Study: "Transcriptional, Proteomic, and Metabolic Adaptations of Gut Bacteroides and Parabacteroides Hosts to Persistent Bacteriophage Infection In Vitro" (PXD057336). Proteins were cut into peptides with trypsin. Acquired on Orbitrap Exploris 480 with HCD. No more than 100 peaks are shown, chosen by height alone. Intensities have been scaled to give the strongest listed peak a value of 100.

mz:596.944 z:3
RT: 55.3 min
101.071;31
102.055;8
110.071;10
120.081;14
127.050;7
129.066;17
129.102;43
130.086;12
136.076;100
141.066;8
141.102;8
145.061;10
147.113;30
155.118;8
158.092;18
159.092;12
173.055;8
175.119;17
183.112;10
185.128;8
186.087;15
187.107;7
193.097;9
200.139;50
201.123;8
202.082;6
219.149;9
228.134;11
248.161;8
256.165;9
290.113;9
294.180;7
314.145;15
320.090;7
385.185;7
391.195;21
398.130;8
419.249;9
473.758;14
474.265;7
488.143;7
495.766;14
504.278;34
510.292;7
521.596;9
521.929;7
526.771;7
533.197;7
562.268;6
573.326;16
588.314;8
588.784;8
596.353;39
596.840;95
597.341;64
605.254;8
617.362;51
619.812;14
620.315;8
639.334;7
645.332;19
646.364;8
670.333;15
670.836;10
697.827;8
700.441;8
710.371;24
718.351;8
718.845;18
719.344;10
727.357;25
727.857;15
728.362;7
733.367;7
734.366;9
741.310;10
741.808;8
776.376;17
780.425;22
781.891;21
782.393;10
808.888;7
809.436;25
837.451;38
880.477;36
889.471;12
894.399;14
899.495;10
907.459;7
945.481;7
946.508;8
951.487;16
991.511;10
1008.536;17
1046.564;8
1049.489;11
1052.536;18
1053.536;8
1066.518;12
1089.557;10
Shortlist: {"DGYNTWYDKNGNLTK": "confident"}
PTMs: none
Calculated monoisotopic mass: 1787.8115 Da
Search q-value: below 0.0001
Neutral mass: 1787.810 Da
Stretches of unproven order: D1-G2, D8-L13
Ion assignments: 136.076 -> Imm-Y | 129.102 -> y1-H2O | 147.113 -> y1 | 727.357 -> y12++ | 1052.536 -> y9 | 718.845 -> y12-NH3++ | 670.333 -> y11++ | 727.857 -> y12++ isotope | 619.812 -> y10++ | 130.086 -> y1-NH3 | 159.092 -> Imm-W | 889.471 -> y8 | 145.061 -> a2 | 719.344 -> y12-NH3++ isotope | 670.836 -> y11++ isotope | 620.315 -> y10++ isotope | 718.351 -> y12-H2O++ | 173.055 -> b2 | 248.161 -> y2 | 1053.536 -> y9 isotope | 526.771 -> y9++ | 808.888 -> y13++ | 728.362 -> y12++ 2nd isotope | 533.197 -> b5-H2O
Probably co-isolated: NAQAVAEYLSK, 2+, precursor 597.31. Ions: 186.087 -> b2 | 314.145 -> b3 | 385.185 -> b4 | 510.292 -> y4 | 639.334 -> y5 | 710.371 -> y6 | 809.436 -> y7 | 880.477 -> y8 | 1008.536 -> y9